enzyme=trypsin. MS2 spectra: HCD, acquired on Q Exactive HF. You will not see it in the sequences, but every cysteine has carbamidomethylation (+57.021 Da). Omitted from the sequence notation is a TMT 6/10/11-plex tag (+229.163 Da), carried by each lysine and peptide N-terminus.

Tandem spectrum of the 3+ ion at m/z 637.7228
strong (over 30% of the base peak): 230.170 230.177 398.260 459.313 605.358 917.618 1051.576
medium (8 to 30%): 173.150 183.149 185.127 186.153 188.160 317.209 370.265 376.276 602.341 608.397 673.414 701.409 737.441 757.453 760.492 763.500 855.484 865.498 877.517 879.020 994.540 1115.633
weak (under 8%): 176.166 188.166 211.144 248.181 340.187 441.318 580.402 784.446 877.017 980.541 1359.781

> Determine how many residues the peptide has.
Peptide length = 11 residues.

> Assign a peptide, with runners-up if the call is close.
PAPIEQEPSKK 99%

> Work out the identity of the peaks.
tag ion = 230.170; int. PIE = 340.187; a2 = 370.265; y1 = 376.276; b2 = 398.260; y4++ = 459.313; a4 = 580.402; b4 = 608.397; b5 = 737.441; y9++ = 757.453; b6 = 865.498; y4 = 917.618; b7 = 994.540